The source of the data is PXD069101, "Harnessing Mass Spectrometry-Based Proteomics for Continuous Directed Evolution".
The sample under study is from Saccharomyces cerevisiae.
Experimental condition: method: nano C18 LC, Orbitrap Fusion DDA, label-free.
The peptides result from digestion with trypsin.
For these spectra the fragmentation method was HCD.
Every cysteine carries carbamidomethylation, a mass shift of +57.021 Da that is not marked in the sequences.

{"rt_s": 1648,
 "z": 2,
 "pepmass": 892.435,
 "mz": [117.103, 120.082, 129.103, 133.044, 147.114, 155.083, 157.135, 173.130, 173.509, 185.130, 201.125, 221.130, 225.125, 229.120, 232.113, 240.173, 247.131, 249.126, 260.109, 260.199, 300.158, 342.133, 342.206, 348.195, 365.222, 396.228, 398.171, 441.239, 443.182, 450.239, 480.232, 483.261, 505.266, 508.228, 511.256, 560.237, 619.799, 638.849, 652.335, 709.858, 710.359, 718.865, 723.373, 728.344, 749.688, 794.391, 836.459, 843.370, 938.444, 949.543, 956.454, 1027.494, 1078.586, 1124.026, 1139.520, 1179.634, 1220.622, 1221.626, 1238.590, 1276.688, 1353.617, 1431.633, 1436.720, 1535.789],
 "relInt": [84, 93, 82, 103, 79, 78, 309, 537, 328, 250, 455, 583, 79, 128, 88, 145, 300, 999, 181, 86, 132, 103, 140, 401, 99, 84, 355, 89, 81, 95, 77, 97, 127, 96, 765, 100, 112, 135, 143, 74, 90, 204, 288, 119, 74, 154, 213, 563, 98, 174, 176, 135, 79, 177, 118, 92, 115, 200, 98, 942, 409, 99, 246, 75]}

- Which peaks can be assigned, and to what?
  247.131 -> y2, 398.171 -> b4, 511.256 -> b5, 794.391 -> b7, 938.444 -> b9, 1139.520 -> b11, 1238.590 -> b12, 1353.617 -> b13, 229.120 -> y2-H2O, 300.158 -> y3-H2O, 483.261 -> a5

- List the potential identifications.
  DPANLPWGSSNVDIAID
Confidence: almost certain, 99%
Other possibilities: none in contention

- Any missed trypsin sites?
  Missed cleavages: none.